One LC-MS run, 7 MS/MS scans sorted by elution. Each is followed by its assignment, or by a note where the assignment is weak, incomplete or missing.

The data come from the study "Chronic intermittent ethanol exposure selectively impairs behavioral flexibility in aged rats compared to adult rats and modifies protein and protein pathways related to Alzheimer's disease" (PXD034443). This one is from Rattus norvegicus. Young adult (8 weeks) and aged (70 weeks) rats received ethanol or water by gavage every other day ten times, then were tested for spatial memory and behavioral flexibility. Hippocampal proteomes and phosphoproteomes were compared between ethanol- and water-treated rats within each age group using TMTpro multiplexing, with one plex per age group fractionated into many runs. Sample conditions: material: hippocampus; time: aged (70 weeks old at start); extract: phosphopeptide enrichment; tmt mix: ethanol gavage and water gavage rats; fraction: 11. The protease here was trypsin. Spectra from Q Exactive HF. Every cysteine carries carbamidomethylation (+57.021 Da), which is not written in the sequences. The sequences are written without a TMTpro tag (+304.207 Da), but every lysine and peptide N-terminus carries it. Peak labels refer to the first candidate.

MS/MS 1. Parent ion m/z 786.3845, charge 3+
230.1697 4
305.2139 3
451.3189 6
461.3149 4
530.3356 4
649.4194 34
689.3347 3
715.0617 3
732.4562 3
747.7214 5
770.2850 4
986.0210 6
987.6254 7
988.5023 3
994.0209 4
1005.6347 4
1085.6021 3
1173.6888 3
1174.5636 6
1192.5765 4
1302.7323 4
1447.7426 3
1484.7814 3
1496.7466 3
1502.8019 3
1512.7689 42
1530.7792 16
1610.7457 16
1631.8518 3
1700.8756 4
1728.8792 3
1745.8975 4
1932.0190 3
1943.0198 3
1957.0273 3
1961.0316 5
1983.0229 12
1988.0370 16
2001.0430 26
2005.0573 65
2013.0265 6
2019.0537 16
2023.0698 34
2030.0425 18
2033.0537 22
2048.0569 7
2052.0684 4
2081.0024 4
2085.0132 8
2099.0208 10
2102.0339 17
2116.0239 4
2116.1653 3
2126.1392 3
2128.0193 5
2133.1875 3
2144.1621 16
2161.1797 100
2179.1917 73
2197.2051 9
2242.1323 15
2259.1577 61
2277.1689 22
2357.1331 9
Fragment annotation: y(3) 649.4194, b(11)-H3PO4 1610.7457, p 2357.1331, y(6)-H3PO4 987.6254, y(1) 451.3189, b(8)-H3PO4 1174.5636, b(1) 461.3149, b(2)-H3PO4 530.3356, y(9)-H3PO4 1302.7323, y(8)-H3PO4 1173.6888, y(4)-H3PO4 732.4562, y(11)-H3PO4 1502.8019, cleaved tag 305.2139, y(6) 1085.6021, y(12)-H3PO4 1631.8518, b(6)-H3PO4 988.5023
Interpretation: RS[Phospho]EAEEGEVRT[Phospho]PTK - very likely, 90%

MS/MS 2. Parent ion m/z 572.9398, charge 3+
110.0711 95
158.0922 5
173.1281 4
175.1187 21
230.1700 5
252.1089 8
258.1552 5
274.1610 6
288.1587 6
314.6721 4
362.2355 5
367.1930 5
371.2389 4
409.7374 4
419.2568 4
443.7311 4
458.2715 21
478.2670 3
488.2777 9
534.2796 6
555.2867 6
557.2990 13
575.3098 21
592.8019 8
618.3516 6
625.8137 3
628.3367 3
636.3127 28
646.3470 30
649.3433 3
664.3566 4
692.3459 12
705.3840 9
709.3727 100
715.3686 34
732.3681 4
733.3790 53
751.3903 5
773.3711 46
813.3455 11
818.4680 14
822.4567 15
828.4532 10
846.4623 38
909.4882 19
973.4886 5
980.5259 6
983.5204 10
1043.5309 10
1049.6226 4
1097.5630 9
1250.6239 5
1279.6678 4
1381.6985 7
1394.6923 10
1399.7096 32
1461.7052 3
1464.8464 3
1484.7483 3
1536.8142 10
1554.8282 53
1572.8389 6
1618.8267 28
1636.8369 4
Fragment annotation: y(6)-CH4SO 709.3727, immonium H 110.0711, b(6)-H3PO4 733.3790, y(6) 773.3711, b(7)-H3PO4 846.4623, b(5)-H3PO4 646.3470, y(5) 636.3127, y(1) 175.1187, b(4)-H3PO4 575.3098, y(4)-CH4SO 458.2715, y(8)-CH4SO 909.4882, y(7)-CH4SO 822.4567, b(6)-H2O 813.3455, b(8)-H3PO4 983.5204, b(3)-H3PO4 488.2777, b(9)-H3PO4 1097.5630, internal HN 252.1089, b(10)-H3PO4++ 592.8019, y(9)-CH4SO 980.5259, y(1)-NH3 158.0922, y(8) 973.4886, y(2)-CH4SO 258.1552, b(1) 362.2355, y(3)-CH4SO 371.2389, y(7)++ 443.7311, b(2) 419.2568, b(11)-H3PO4++ 649.3433
Interpretation: GGS[Phospho]SASLHNSLM[Oxidation]R - likely, 75%; alternatively GGSS[Phospho]ASLHNSLM[Oxidation]R - long shot, 20%
The peaks do not settle the modification site.

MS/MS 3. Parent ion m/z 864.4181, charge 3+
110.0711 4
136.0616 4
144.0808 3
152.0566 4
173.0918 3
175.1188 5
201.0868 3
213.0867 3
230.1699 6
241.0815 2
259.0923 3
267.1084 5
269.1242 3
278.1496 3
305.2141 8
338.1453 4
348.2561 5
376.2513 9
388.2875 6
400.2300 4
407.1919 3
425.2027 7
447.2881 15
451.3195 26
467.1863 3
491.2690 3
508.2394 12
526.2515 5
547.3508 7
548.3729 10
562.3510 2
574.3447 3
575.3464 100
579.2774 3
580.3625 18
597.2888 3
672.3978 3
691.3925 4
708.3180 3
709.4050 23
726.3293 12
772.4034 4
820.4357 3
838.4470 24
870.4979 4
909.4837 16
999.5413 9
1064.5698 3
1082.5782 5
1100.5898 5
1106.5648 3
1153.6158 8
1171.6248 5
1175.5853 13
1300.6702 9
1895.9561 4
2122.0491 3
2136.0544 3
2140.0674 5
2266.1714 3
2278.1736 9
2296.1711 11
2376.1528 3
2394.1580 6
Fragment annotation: b(3) 575.3464, y(1) 451.3195, y(4) 838.4470, y(3) 709.4050, y(2) 580.3625, y(5) 909.4837, b(2) 447.2881, b(1) 376.2513, b(7) 999.5413, b(10) 1300.6702, b(9)-H2O 1153.6158, cleaved tag 305.2141, internal PPTE 425.2027, a(3) 547.3508, internal PPTET 526.2515, a(1) 348.2561, b(8)-H2O 1082.5782, b(8) 1100.5898, b(9) 1171.6248, y(3)-H2O 691.3925, b(6) 870.4979, internal AE 201.0868, internal TA 173.0918, internal EE 259.0923, internal PPTETA 597.2888, y(7)-H3PO4 1106.5648, b(4) 672.3978, y(4)-H2O 820.4357, internal EE-H2O 241.0815, y(2)-H2O 562.3510
Interpretation: AAQPPTETAESS[Phospho]QAEEEK - likely, 65%; alternatively AAQPPTETAES[Phospho]SQAEEEK - long shot, 30%
The peaks do not settle the modification site.

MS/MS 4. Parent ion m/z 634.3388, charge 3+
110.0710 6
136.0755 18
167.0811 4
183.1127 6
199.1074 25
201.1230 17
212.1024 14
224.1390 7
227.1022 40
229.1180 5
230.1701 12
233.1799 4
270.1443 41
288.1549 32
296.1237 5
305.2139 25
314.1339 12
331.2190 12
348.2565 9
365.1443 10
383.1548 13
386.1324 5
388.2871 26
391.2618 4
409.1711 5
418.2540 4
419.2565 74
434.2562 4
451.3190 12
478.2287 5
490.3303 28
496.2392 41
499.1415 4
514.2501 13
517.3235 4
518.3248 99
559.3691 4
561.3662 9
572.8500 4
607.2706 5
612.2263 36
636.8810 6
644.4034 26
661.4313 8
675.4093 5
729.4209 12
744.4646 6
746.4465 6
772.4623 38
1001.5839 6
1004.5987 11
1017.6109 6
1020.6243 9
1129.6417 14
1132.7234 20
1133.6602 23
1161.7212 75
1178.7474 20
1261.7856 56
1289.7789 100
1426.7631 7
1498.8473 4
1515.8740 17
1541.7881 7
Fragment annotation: b(6) 1289.7789, b(2) 518.3248, b(5) 1161.7212, b(1) 419.2565, a(6) 1261.7856, internal PE 227.1022, internal PNKQ 772.4623, y(5) 612.2263, y(3)-H3PO4 288.1549, a(2) 490.3303, internal PNK 644.4034, cleaved tag 305.2139, internal PE-CO 199.1074, y(2)-H3PO4 201.1230, b(8) 1515.8740, internal PN 212.1024, y(5)-H3PO4 514.2501, b(4) 729.4209, internal PES 314.1339, internal KQ 561.3662, b(6)-NH3++ 636.8810, internal PES-H2O 296.1237, y(3) 386.1324, internal NKQ 675.4093, b(8)-NH3 1498.8473, a(1) 391.2618, b(5)-NH3++ 572.8500
Interpretation: NVPNKQPESS[Phospho]L - very likely, 90%; alternatively NVPNKQPES[Phospho]SL - long shot, 10%
The peaks do not settle the modification site.

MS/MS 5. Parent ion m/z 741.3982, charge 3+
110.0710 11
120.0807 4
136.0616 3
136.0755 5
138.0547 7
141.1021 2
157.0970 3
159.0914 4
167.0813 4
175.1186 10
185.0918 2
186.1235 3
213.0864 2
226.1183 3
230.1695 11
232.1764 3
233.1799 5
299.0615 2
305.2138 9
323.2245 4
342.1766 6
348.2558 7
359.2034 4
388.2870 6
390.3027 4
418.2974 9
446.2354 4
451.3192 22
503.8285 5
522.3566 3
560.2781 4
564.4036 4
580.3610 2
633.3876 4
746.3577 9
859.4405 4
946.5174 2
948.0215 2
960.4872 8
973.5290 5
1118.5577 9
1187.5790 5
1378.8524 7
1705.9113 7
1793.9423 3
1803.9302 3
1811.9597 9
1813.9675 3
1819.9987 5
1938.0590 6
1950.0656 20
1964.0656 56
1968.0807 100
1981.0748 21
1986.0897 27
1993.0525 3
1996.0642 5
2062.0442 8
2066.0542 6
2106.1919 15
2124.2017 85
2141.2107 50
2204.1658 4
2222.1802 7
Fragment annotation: y(1) 175.1186, y(10) 1118.5577, b(1) 418.2974, cleaved tag 305.2138, y(6) 746.3577, y(8) 960.4872, b(8)-H3PO4 1378.8524, p 2222.1802, y(3)-NH3 342.1766, b(4)-H3PO4++ 503.8285, y(11)-H3PO4 1187.5790, y(5) 560.2781, a(1) 390.3027, y(3) 359.2034, b(7)-H3PO4++ 633.3876, immonium W 159.0914, y(4) 446.2354, y(7) 859.4405
Interpretation: LSKS[Phospho]SATLWNSPSR - very likely, 85%; alternatively LS[Phospho]KSSATLWNSPSR - long shot, 15%
The peaks do not settle the modification site.

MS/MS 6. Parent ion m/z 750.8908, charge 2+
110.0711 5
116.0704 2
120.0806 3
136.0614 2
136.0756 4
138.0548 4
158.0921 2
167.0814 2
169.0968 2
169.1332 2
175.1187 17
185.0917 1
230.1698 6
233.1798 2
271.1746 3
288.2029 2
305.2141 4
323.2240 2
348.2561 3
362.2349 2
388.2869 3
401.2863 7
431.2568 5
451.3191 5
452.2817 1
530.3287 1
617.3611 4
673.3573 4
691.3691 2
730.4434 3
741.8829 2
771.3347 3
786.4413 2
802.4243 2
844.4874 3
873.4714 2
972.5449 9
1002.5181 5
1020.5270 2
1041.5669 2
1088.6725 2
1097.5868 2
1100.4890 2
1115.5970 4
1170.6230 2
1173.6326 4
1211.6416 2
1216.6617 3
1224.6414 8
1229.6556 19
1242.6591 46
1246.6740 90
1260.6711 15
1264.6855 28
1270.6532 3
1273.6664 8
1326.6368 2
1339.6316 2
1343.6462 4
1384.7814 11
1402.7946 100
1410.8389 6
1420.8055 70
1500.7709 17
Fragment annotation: p 1500.7709, y(1) 175.1187, y(8) 972.5449, y(3) 401.2863, b(2)-H3PO4 431.2568, b(7)-H3PO4 1002.5181, y(5) 617.3611, cleaved tag 305.2141, b(4)-H3PO4 673.3573, b(8)-H3PO4 1115.5970, y(2)-NH3 271.1746, y(6) 730.4434, b(4) 771.3347, y(7) 844.4874, b(6)-H3PO4 873.4714, y(1)-NH3 158.0921, p-H2O++ 741.8829, y(2) 288.2029, b(1) 362.2349, b(5)-H3PO4 786.4413, b(7) 1100.4890, y(9)-H3PO4 1041.5669, y(4) 530.3287
Interpretation: GS[Phospho]QNLSELLR - very likely, 90%

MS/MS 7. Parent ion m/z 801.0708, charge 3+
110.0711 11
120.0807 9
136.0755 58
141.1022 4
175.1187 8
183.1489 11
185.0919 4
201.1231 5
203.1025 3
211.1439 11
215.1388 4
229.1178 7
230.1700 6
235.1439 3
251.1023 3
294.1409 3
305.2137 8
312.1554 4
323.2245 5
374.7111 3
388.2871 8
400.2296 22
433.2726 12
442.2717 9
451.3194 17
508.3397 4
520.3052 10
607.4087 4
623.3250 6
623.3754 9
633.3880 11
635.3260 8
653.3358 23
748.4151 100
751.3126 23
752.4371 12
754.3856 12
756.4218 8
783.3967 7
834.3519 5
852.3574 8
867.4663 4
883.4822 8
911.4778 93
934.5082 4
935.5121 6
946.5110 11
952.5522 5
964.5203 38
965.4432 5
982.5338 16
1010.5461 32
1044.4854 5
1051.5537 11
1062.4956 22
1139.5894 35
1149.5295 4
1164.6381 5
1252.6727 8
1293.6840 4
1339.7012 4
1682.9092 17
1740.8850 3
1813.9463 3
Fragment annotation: b(4) 748.4151, b(5) 911.4778, immonium Y 136.0755, y(9)-H3PO4 964.5203, b(7) 1139.5894, b(6) 1010.5461, y(6) 751.3126, y(6)-H3PO4 653.3358, y(9) 1062.4956, y(3) 400.2296, y(7)-H3PO4 754.3856, b(1) 433.2726, b(3) 633.3880, internal PL-CO 183.1489, internal PL 211.1439, y(10)-H3PO4 1051.5537, b(2) 520.3052, y(7) 852.3574, a(5) 883.4822, cleaved tag 305.2137, b(8) 1252.6727, y(1) 175.1187, internal LD 229.1178, internal SL 201.1231, y(8) 965.4432, y(7)-H2O 834.3519, y(9)-H2O 1044.4854, y(11)-H3PO4 1164.6381, internal LT 215.1388, y(8)-H3PO4 867.4663, y(12)-H3PO4 1293.6840, b(9) 1339.7012, y(10) 1149.5295, internal SP 185.0919
Interpretation: QSLDYVELSPLTPSS[Phospho]PQR - very likely, 90%; alternatively QSLDYVELSPLTPS[Phospho]SPQR - long shot, 10%
The peaks do not settle the modification site.